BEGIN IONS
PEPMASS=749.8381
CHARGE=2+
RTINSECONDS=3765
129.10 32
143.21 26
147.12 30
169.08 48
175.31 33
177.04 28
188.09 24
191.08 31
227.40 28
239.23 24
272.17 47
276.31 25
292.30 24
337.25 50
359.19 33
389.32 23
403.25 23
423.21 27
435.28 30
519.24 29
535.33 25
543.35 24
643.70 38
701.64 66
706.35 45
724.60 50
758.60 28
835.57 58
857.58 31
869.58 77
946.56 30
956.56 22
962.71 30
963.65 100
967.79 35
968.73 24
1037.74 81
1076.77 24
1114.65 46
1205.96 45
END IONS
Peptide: SMGFIQENMDAQK (confidence 99%)
Molecular formula: C62H99N17O22S2
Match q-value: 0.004
From protein: Small ribosomal subunit protein uS4 (rpsD, Q9RSJ7)
Residues: 150-162
Species: Deinococcus radiodurans
Measured neutral mass: 1497.662 Da
Residues whose order the peaks leave open: S1-G3, N8-Q12
Annotated peaks:
* 963.65 = y8
* 835.57 = y7
* 706.35 = y6
* 191.08 = a2
* 147.12 = y1
* 423.21 = b4
* 276.31 = b3
* 1076.77 = y9

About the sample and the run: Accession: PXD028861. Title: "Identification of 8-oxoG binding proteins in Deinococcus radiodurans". Sample organism: Deinococcus radiodurans R1 = ATCC 13939 = DSM 20539. Recorded for this sample: strain: R1 (ATCC 13939); material: whole-cell lysate; genotype: wild type; treatment: 8-oxoG-modified RNA bait; medium: TGY; time: harvested at OD600 0.8; extract: RNA affinity pull-down eluate. Peptides were produced with trypsin as the protease. How were the ions fragmented? By HCD. Fragment masses are of low resolution, good to about 0.5 m/z.